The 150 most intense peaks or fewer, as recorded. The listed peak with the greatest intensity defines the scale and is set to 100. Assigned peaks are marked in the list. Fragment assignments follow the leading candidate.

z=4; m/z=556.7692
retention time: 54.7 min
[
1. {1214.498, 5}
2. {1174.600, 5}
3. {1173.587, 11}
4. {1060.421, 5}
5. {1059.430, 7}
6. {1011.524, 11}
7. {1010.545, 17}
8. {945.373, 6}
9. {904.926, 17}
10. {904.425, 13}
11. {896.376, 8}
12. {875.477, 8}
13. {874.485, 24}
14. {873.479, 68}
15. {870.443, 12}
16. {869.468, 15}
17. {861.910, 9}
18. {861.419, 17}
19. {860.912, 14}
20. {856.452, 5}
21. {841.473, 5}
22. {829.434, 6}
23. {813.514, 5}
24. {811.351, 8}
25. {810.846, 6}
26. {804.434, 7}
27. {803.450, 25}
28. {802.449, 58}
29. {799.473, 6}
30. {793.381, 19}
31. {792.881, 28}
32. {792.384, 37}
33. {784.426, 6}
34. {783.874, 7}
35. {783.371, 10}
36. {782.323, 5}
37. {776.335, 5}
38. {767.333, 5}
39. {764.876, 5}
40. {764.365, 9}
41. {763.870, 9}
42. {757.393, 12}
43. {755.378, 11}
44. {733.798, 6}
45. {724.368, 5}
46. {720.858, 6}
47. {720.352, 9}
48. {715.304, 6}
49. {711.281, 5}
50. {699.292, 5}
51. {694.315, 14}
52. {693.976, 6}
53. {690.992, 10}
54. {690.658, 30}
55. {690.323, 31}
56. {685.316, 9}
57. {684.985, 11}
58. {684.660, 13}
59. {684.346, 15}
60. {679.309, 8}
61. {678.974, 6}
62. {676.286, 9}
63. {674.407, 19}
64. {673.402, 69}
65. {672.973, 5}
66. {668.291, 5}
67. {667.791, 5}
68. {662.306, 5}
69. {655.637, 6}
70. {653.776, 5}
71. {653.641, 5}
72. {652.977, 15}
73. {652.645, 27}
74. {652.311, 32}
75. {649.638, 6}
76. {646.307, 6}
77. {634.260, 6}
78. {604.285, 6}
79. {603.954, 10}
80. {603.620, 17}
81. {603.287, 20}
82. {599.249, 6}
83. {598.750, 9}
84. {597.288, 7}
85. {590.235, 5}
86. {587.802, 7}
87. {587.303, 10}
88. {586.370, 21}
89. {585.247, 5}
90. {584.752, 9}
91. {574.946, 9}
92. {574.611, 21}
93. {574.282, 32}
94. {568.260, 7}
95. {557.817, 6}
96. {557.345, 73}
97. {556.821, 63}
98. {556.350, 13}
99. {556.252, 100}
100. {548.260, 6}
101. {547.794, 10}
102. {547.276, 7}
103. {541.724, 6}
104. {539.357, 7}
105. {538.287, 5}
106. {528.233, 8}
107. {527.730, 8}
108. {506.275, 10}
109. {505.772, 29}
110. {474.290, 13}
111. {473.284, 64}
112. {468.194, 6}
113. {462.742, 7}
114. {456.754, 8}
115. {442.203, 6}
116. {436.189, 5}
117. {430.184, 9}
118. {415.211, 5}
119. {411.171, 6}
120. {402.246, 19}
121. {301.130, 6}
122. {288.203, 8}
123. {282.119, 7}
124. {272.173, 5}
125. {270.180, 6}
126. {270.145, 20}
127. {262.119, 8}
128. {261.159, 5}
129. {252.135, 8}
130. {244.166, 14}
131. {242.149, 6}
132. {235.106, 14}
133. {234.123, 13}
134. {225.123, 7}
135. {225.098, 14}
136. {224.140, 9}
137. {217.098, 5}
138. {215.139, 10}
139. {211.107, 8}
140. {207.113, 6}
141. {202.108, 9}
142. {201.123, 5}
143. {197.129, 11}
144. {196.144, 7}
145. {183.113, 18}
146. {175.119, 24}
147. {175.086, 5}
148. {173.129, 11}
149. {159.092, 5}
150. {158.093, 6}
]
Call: no confident match
Precursor neutral mass: 2223.048 Da

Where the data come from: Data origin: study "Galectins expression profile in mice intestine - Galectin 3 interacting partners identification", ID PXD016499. The sample under study is from Mus musculus. Conditions of this sample: strain: C57BL/6; material: jejunum enterocytes. Peptides were produced with trypsin as the protease. Precursors were fragmented using HCD.